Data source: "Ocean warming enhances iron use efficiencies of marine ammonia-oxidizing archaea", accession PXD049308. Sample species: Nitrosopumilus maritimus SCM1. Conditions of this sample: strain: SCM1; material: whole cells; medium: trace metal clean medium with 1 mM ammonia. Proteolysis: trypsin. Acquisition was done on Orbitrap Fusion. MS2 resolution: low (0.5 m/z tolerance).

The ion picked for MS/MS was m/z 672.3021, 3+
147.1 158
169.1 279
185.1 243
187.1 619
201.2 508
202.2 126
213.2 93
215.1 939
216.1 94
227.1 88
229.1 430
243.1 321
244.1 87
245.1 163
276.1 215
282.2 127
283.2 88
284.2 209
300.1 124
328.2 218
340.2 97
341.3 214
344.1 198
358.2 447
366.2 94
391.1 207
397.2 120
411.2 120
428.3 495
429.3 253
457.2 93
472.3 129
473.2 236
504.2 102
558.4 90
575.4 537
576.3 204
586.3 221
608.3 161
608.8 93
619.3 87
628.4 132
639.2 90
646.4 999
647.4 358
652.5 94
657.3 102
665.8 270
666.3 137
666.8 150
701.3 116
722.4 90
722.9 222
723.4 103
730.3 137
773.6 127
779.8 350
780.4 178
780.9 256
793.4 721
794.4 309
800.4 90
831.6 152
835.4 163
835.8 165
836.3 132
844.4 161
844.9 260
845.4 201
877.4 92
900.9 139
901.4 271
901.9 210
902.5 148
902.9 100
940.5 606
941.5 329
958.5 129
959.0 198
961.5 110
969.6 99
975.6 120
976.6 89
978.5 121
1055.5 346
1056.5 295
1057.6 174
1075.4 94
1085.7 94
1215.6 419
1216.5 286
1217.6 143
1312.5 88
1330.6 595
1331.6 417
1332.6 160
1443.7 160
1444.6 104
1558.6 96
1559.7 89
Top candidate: VDLEDLDC[Carbamidomethyl]DFFAFSGHK, 99%
Calculated mass: 2013.8778 Da
Intensity explained: 54%
Cleavages seen: 16 of 16
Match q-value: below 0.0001
Protein match: Cysteine desulfurase (Nmar_0497, A9A1A7)
Protein positions: 215-231
Measured neutral mass: 2013.884 Da
What each peak is: 147.1 [y1]; 187.1 [a2]; 215.1 [b2]; 229.1 [b4²⁺]; 284.2 [y2]; 300.1 [a3]; 328.2 [b3]; 341.3 [y3]; 397.2 [y7²⁺]; 411.2 [y4-NH3]; 428.3 [y4]; 457.2 [b4]; 575.4 [y5]; 576.3 [y5 M+1]; 608.3 [y10²⁺]; 646.4 [y6]; 647.4 [y6 M+1]; 665.8 [y11²⁺]; 722.4 [y12²⁺]; 779.8 [y13²⁺]; 793.4 [y7]; 800.4 [b7]; 844.4 [y14²⁺]; 901.4 [y15²⁺]; 940.5 [y8]; 941.5 [y8 M+1]; 958.5 [y16²⁺]; 1055.5 [y9]; 1056.5 [y9 M+1]; 1075.4 [b9]; 1215.6 [y10]; 1216.5 [y10 M+1]; 1330.6 [y11]; 1331.6 [y11 M+1]; 1443.7 [y12]; 1444.6 [y12 M+1]; 1558.6 [y13]; 1559.7 [y13 M+1]